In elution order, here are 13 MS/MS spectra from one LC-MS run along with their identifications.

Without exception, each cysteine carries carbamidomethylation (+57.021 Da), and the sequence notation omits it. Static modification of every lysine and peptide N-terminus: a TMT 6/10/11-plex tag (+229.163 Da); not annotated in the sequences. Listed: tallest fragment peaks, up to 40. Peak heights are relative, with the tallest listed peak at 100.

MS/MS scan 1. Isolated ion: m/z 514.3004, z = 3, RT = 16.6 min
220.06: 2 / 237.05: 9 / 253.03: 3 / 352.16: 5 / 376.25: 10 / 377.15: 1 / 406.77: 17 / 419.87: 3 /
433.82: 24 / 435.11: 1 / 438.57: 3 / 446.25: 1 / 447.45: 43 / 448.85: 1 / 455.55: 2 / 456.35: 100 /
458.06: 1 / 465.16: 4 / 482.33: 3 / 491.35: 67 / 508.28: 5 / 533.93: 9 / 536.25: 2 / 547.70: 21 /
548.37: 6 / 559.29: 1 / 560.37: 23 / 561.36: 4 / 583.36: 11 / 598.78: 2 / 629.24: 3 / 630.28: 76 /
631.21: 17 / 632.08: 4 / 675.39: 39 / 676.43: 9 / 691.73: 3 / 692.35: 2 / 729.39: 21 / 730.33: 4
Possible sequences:
#1 DVADVHDIAK (prob. 99%)
Modified residues: only the fixed ones | Calculated monoisotopic mass: 1539.8663 Da | Precursor mass error: +8.5 ppm | Organism: Escherichia coli | Measured neutral mass: 1539.879 Da
Peak annotations: 456.35 = y6(2+), 630.28 = b4, 491.35 = b7(2+), 447.45 = y2 or y6-H2O(2+), 675.39 = y4, 433.82 = b6(2+), 560.37 = y3, 729.39 = b5, 547.70 = b8(2+), 631.21 = b4+i, 406.77 = y5(2+), 583.36 = b9(2+), 376.25 = y1, 676.43 = y4+i, 508.28 = prec-H2O(3+), 561.36 = y3+i, 730.33 = b5+i, 482.33 = b7-H2O(2+), 377.15 = y1+i

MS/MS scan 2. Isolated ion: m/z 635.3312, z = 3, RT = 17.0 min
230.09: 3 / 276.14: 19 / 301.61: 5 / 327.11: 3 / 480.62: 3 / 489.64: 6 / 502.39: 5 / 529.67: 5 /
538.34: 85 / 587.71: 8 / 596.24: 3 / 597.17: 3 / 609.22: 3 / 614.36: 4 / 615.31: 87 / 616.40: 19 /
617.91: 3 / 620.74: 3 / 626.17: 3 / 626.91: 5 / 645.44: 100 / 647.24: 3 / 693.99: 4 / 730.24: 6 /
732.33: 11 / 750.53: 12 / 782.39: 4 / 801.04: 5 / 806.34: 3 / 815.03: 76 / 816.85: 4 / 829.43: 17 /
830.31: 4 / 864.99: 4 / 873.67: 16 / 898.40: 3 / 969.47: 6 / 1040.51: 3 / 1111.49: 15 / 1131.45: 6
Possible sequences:
#1 SERFPNDVDPIETR (prob. 99%)
Modified residues: only the fixed ones | Calculated monoisotopic mass: 1902.9638 Da | Precursor mass error: +4.2 ppm | Organism: Escherichia coli | Measured neutral mass: 1902.972 Da
Peak annotations: 645.44 = b9(2+), 615.31 = y5, 538.34 = b7(2+), 815.03 = b12(2+), 276.14 = y2, 616.40 = y5+i, 829.43 = y7, 750.53 = b11(2+), 732.33 = b4-NH3, 587.71 = b8(2+), 301.61 = b3(2+), 830.31 = y7+i, 693.99 = b10(2+), 1040.51 = y9-H2O

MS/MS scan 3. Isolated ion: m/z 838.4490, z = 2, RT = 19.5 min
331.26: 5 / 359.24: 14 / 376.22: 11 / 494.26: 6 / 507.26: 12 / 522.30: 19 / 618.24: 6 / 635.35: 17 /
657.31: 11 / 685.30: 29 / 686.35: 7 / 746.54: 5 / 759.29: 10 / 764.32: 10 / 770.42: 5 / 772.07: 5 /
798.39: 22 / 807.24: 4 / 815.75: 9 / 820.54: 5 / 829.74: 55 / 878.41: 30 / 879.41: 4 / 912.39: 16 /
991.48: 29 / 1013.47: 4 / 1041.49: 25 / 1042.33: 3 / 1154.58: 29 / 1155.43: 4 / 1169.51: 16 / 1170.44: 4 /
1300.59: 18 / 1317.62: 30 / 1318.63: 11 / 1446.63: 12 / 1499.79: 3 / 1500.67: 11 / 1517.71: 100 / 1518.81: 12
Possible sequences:
#1 EYYLNEQMK (prob. 99%)
Modified residues: only the fixed ones | Calculated monoisotopic mass: 1674.8693 Da | Precursor mass error: +8.4 ppm | Organism: Escherichia coli | Measured neutral mass: 1674.883 Da
Peak annotations: 829.74 = prec-H2O(2+), 878.41 = y5, 1317.62 = y8, 991.48 = y6, 685.30 = b3, 1154.58 = y7, 1041.49 = b6, 798.39 = b4, 522.30 = b2, 1300.59 = b8, 635.35 = y3, 912.39 = b5, 1169.51 = b7, 359.24 = b1 or y1-NH3, 507.26 = y2, 376.22 = y1, 1318.63 = y8+i, 657.31 = a3, 764.32 = y4, 686.35 = b3+i, 494.26 = a2, 618.24 = y3-NH3, 770.42 = a4, 331.26 = a1, 1155.43 = y7+i, 1013.47 = a6, 1170.44 = b7+i, 879.41 = y5+i, 1042.33 = b6+i

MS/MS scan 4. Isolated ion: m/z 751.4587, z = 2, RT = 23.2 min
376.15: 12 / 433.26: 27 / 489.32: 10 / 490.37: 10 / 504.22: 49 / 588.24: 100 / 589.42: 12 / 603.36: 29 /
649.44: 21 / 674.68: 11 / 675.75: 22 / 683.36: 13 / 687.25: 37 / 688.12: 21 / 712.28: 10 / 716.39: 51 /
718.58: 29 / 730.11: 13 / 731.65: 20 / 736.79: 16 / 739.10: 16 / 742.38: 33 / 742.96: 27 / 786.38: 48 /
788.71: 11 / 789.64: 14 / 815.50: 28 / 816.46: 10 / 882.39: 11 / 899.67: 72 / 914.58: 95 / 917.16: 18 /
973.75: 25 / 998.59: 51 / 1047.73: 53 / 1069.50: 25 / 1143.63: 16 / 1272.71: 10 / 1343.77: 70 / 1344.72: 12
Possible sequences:
#1 ENDVVLVAGK (prob. 99%)
Modified residues: only the fixed ones | Calculated monoisotopic mass: 1500.8917 Da | Precursor mass error: +7.4 ppm | Organism: Escherichia coli | Measured neutral mass: 1500.903 Da
Peak annotations: 588.24 = b3, 914.58 = y7, 716.39 = y5, 998.59 = b7, 504.22 = y3, 786.38 = b5, 687.25 = b4, 742.38 = prec-H2O(2+), 603.36 = y4, 815.50 = y6, 433.26 = y2, 1069.50 = b8, 688.12 = b4+i, 1143.63 = y9, 589.42 = b3+i, 376.15 = y1, 882.39 = b6-NH3, 816.46 = y6+i

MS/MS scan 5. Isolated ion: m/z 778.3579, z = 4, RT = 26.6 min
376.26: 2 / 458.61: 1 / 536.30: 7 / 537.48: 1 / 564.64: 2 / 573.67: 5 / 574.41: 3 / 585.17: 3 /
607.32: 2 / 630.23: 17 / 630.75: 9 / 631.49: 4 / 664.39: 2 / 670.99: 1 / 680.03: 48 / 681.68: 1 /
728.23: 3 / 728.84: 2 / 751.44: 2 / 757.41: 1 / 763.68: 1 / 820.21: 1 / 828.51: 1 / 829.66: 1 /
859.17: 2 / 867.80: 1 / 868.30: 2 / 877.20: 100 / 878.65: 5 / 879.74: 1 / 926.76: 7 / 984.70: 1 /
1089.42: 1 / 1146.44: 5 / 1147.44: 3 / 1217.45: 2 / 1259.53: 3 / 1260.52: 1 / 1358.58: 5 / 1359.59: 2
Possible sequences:
#1 DGAEDAQDDLVPSIQDDGCESGACK (prob. 90%)
Modified residues: only the fixed ones | Calculated monoisotopic mass: 3109.3858 Da | Precursor mass error: +5.4 ppm | Organism: Escherichia coli | Measured neutral mass: 3109.402 Da
Peak annotations: 877.20 = y14(2+), 680.03 = b11(2+), 630.23 = b10(2+), 926.76 = y15(2+), 536.30 = y2, 1358.58 = b11, 1146.44 = b9, 1259.53 = b10, 1147.44 = b9+i, 664.39 = y4, 1359.59 = b11+i, 376.26 = y1, 607.32 = y3, 1260.52 = b10+i, 537.48 = y2+i

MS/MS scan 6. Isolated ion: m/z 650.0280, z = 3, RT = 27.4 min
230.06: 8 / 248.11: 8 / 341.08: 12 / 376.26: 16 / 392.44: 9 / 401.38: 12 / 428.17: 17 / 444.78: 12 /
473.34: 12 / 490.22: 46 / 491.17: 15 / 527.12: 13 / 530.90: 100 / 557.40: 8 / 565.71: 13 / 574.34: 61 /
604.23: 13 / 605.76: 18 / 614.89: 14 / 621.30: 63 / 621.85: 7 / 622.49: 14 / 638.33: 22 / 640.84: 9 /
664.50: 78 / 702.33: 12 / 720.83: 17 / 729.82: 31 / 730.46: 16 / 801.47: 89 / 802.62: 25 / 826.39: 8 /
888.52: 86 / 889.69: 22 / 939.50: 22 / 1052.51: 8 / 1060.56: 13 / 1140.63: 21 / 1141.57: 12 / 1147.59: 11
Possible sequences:
#1 SIGNTVSPQDVMNK (prob. 99%)
Modified residues: only the fixed ones | Calculated monoisotopic mass: 1947.0501 Da | Precursor mass error: +6.2 ppm | Organism: Escherichia coli | Measured neutral mass: 1947.062 Da
Peak annotations: 530.90 = y7(2+), 801.47 = b6, 888.52 = b7, 664.50 = b11(2+), 621.30 = y3, 574.34 = y8(2+), 490.22 = y2, 729.82 = b12(2+), 802.62 = b6+i, 889.69 = b7+i, 605.76 = b10-H2O(2+), 720.83 = b12-H2O(2+), 376.26 = y1, 491.17 = y2+i, 614.89 = b10(2+) or y9-H2O(2+), 604.23 = y3-NH3, 1060.56 = y7, 444.78 = b7(2+), 473.34 = y2-NH3 or y6-H2O(2+), 401.38 = b6(2+), 702.33 = b5, 1147.59 = y8, 557.40 = b9(2+)

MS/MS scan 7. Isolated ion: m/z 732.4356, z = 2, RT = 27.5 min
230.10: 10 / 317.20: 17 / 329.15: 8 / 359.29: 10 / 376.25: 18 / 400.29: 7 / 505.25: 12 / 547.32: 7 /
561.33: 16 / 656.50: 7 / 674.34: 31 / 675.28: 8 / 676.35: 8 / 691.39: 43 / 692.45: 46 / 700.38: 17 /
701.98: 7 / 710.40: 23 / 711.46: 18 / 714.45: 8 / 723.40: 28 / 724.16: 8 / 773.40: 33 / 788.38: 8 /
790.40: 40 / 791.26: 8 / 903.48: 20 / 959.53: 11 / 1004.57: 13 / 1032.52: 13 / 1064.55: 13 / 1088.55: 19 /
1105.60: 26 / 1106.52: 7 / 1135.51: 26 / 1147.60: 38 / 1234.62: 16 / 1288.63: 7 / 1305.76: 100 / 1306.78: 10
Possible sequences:
#1 ETTIVWEK (prob. 99%)
Modified residues: only the fixed ones | Calculated monoisotopic mass: 1462.8437 Da | Precursor mass error: +8.8 ppm | Organism: Escherichia coli | Measured neutral mass: 1462.857 Da
Peak annotations: 691.39 = y3, 790.40 = y4, 773.40 = b5, 674.34 = b4, 723.40 = prec-H2O(2+), 1105.60 = y7, 903.48 = y5, 1088.55 = b7, 376.25 = y1, 561.33 = b3, 1004.57 = y6, 505.25 = y2, 959.53 = b6, 359.29 = b1 or y1-NH3, 791.26 = y4+i, 675.28 = b4+i, 656.50 = b4-H2O, 1106.52 = y7+i

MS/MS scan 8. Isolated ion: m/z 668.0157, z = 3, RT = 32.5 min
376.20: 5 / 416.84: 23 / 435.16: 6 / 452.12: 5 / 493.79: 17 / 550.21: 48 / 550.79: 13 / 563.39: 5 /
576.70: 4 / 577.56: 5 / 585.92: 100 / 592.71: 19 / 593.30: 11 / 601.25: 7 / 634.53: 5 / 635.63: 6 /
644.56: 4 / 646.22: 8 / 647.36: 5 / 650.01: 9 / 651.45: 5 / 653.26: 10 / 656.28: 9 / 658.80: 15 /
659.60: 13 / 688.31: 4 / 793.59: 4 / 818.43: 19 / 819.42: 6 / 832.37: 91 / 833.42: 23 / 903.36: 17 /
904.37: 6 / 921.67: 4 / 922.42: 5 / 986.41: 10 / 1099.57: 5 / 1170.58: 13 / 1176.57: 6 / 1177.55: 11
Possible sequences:
#1 MLNETPALAPDGQPYR (prob. 90%)
Modified residues: only the fixed ones | Calculated monoisotopic mass: 2001.0193 Da | Precursor mass error: +3.0 ppm | Organism: Escherichia coli | Measured neutral mass: 2001.025 Da
Peak annotations: 585.92 = b9(2+), 832.37 = y7, 550.21 = b8(2+), 416.84 = y7(2+), 833.42 = y7+i, 592.71 = y11(2+), 818.43 = b5, 493.79 = b7(2+), 903.36 = y8, 1170.58 = b9, 986.41 = b7, 435.16 = y3, 819.42 = b5+i, 904.37 = y8+i, 1099.57 = b8, 452.12 = y8(2+), 563.39 = y4, 576.70 = b9-H2O(2+)

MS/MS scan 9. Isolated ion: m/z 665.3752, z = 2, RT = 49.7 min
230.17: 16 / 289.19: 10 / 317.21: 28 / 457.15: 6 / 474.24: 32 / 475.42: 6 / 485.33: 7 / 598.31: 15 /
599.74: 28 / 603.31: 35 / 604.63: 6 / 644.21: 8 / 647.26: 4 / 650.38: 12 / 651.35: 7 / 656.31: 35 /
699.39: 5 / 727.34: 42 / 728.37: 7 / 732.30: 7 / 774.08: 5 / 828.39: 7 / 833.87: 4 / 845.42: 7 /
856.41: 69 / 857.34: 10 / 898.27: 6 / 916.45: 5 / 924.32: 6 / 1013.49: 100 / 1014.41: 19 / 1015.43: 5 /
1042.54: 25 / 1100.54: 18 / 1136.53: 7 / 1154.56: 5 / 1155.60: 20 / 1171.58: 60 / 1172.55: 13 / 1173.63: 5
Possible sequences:
#1 SPAIEEWLR (prob. 99%)
Modified residues: only the fixed ones | Calculated monoisotopic mass: 1328.7291 Da | Precursor mass error: +5.0 ppm | Organism: Escherichia coli | Measured neutral mass: 1328.736 Da
Peak annotations: 1013.49 = y8, 856.41 = b6, 727.34 = b5, 603.31 = y4, 656.31 = prec-H2O(2+), 474.24 = y3, 317.21 = b1, 1042.54 = b7, 1155.60 = b8, 1014.41 = y8+i, 598.31 = b4, 289.19 = a1, 857.34 = b6+i, 485.33 = b3, 732.30 = y5, 845.42 = y6, 728.37 = b5+i, 475.42 = y3+i, 916.45 = y7, 699.39 = a5

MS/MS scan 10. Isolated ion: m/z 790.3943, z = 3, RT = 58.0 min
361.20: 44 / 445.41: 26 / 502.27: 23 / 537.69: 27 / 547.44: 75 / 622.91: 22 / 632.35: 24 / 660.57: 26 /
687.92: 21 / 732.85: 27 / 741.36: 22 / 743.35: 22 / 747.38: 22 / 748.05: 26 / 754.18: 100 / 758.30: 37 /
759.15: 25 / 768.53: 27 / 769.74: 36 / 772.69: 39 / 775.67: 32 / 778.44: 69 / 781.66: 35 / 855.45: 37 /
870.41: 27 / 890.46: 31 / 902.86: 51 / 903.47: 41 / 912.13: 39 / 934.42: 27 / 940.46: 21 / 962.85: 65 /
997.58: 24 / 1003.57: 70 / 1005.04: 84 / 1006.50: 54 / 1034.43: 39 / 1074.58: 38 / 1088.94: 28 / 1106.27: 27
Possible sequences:
#1 SGANIAFIACTGDDSIGESVR (prob. 99%)
Modified residues: only the fixed ones | Calculated monoisotopic mass: 2368.1532 Da | Precursor mass error: +3.3 ppm | Organism: Escherichia coli | Measured neutral mass: 2368.161 Da
Peak annotations: 754.18 = b13(2+), 1005.04 = b18(2+), 547.44 = y5, 1003.57 = b8, 962.85 = y18(2+), 361.20 = y3, 1034.43 = y10, 912.13 = b16(2+), 1074.58 = b9, 855.45 = b15(2+), 890.46 = b7, 1088.94 = b20-H2O(2+), 502.27 = b8(2+), 743.35 = b6, 747.38 = y7, 940.46 = b17(2+), 687.92 = b12-H2O(2+)

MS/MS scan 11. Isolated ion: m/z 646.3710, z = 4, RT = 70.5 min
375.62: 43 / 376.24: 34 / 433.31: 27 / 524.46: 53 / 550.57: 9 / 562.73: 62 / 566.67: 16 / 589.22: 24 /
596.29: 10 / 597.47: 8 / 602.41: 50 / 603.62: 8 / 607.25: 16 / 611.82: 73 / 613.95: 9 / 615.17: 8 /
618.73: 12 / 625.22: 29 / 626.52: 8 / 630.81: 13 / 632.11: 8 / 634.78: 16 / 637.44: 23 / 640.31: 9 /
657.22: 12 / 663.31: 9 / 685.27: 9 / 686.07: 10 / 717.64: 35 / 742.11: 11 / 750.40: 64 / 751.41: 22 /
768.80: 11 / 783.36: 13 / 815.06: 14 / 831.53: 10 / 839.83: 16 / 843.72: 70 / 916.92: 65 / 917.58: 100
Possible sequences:
#1 ALSGGVGAEELKDFPGYGK (prob. 90%)
Modified residues: only the fixed ones | Calculated monoisotopic mass: 2581.4360 Da | Precursor mass error: +7.3 ppm | Measured neutral mass: 2581.455 Da
Peak annotations: 843.72 = b13(2+), 916.92 = b14(2+), 750.40 = y5, 376.24 = y1, 433.31 = y2, 751.41 = y5+i, 607.25 = b11(2+), 742.11 = y9(2+), 596.29 = y3

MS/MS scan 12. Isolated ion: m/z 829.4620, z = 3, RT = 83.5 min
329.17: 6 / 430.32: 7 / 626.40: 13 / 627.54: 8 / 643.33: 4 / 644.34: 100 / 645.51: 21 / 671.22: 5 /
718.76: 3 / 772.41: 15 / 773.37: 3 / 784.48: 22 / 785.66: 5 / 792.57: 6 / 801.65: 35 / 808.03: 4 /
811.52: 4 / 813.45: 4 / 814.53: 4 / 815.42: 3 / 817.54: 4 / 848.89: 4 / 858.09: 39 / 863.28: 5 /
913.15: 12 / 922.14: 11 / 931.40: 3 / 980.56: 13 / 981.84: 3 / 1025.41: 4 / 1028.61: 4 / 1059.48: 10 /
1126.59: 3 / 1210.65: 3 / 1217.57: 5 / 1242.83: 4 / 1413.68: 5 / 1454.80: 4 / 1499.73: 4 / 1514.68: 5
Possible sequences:
#1 VTPVGTPVTEEDFLQPGNK (prob. 99%)
Modified residues: only the fixed ones | Calculated monoisotopic mass: 2485.3470 Da | Precursor mass error: +6.9 ppm | Organism: Escherichia coli | Measured neutral mass: 2485.364 Da
Peak annotations: 644.34 = y4, 858.09 = b14(2+), 801.65 = b13(2+), 784.48 = b6, 645.51 = y4+i, 772.41 = y5, 980.56 = b8 or y16(2+), 626.40 = b4, 913.15 = b15-H2O(2+), 922.14 = b15(2+) or y15-H2O(2+), 430.32 = b2, 792.57 = b13-H2O(2+), 329.17 = b1, 785.66 = b6+i, 1454.80 = b12, 848.89 = b14-H2O(2+), 1210.65 = b10, 718.76 = b12-H2O(2+), 773.37 = y5+i

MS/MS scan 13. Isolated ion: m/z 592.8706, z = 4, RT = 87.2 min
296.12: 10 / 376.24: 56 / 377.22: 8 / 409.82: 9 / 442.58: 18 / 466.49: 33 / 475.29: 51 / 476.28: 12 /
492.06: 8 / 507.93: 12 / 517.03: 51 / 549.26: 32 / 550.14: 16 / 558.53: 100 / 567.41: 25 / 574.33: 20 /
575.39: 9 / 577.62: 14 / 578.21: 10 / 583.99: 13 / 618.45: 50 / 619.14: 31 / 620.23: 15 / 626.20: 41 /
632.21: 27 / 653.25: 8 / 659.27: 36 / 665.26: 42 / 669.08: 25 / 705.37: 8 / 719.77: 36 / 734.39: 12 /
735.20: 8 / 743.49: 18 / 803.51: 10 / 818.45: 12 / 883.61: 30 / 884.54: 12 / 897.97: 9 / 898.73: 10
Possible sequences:
#1 TSAESILTTGPVVPVIVVK (prob. 99%)
Modified residues: only the fixed ones | Calculated monoisotopic mass: 2367.4394 Da | Precursor mass error: +5.8 ppm | Organism: Escherichia coli | Measured neutral mass: 2367.453 Da
Peak annotations: 558.53 = b9-H2O(2+), 376.24 = y1, 475.29 = y2, 618.45 = y10(2+), 719.77 = y12(2+), 883.61 = y6, 567.41 = b9(2+), 669.08 = y11(2+), 574.33 = y3, 743.49 = b13(2+), 476.28 = y2+i, 884.54 = y6+i, 818.45 = b6, 734.39 = b13-H2O(2+), 575.39 = y3+i, 897.97 = b16(2+), 409.82 = b6(2+), 492.06 = y7(2+), 377.22 = y1+i, 705.37 = b5

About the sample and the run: Material from Escherichia coli was analysed. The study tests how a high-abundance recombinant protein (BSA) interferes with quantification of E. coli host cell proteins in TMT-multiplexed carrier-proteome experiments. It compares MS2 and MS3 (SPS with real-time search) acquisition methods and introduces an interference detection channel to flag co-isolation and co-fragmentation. DH5-alpha E. coli grown in LB, lysed, trypsin-digested, TMT-labelled and multiplexed with varying carrier proteome and BSA; analysed on Orbitrap Fusion by data-dependent MS2 or SPS-MS3 with real-time search. Sample conditions: strain: DH5-alpha; material: cell lysate digest; medium: LB broth. Protease used: trypsin. How were the spectra acquired? On Orbitrap Fusion, using CID. Fragment m/z values are accurate only to about 0.5.